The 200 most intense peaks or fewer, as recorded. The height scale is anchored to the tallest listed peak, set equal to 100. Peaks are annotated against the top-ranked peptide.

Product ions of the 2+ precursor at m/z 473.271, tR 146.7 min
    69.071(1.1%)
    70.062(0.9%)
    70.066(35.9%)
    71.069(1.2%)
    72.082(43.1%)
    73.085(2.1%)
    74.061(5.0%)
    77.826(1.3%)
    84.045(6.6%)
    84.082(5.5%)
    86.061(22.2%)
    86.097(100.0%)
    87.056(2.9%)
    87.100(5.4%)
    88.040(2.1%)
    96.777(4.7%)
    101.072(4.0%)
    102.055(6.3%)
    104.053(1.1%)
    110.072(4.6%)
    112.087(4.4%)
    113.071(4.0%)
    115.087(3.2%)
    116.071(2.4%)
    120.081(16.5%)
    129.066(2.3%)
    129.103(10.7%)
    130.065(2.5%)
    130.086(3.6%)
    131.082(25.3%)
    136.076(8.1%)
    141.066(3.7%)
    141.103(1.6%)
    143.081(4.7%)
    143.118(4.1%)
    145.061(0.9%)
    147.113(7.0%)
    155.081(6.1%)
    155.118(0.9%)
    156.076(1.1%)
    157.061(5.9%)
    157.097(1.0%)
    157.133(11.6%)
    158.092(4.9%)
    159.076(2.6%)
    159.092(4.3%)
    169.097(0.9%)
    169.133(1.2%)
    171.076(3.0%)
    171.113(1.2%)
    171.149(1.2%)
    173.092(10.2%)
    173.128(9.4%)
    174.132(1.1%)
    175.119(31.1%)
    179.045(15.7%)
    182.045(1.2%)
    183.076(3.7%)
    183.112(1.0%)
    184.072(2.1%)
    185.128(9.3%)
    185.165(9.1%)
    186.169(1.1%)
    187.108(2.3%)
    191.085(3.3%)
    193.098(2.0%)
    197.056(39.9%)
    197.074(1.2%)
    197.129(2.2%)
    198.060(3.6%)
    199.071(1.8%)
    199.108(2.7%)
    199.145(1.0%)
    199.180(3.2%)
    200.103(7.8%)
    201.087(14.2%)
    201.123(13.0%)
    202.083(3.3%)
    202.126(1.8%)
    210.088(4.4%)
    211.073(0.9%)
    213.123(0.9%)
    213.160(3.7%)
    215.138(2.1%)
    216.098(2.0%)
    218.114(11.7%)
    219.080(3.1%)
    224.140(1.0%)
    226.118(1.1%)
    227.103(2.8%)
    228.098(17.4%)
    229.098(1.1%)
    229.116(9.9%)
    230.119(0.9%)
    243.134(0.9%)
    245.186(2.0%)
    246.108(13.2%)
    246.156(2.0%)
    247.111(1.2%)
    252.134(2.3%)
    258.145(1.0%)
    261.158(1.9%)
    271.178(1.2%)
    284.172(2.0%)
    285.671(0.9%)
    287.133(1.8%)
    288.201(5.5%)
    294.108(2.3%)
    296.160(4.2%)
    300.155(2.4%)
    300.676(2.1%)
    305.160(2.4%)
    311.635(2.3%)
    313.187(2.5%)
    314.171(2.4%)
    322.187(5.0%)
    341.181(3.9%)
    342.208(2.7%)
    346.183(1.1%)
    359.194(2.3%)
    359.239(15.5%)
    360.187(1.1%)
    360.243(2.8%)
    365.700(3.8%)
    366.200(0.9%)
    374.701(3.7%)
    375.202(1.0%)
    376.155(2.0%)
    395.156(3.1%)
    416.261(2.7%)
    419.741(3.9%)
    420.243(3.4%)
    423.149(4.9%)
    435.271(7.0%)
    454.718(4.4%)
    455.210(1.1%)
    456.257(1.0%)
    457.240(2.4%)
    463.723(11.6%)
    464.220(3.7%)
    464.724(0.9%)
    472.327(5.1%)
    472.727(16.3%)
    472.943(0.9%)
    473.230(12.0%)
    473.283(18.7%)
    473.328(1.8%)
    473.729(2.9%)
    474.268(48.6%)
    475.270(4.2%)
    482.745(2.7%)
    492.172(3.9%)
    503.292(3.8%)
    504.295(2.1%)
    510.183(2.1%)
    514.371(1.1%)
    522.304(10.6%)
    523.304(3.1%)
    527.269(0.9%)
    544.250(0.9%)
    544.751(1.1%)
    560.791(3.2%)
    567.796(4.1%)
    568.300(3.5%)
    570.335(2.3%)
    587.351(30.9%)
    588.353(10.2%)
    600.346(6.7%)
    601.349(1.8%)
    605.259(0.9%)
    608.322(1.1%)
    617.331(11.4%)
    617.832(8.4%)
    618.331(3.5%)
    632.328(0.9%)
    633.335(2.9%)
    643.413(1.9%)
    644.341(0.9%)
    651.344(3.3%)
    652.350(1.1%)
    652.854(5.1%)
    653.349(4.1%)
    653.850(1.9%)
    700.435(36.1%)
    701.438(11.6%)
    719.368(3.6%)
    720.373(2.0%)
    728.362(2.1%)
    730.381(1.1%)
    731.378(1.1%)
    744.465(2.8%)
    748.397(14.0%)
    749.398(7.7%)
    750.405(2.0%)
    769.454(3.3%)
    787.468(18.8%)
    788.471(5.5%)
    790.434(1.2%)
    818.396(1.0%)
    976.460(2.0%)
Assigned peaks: 175.119 y1, 288.201 y2, 359.239 y3, 587.351 y5, 700.435 y6, 787.468 y7, 159.076 b1, 246.108 b2, 359.194 b3, 158.092 y1-NH3, 271.178 y2-NH3, 456.257 y4-H2O, 457.240 y4-NH3, 769.454 y7-H2O, 228.098 b2-H2O, 341.181 b3-H2O, 131.082 a1, 218.114 a2, 300.155 int. LDA, 74.061 immonium T, 86.097 immonium L/I, 88.040 immonium D, 112.087 immonium R-NH3, 87.100 immonium L/I iso1, 229.098 b2-H2O iso1, 247.111 b2 iso1, 360.243 y3 iso1, 588.353 y5 iso1, 701.438 y6 iso1, 788.471 y7 iso1
Peptide call: (+57.02)-TSLLDAIR - probable, 85%
PTMs: carbamidomethylation on the N-terminus
Matched intensity: 32%
Backbone bonds with an ion: 6 of 7
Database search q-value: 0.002
Order not shown by the fragments: L4-D5

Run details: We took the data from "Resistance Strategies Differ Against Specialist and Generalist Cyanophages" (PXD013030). The peptides come from proteins digested with trypsin. Fragmentation by HCD; spectra measured on Q Exactive.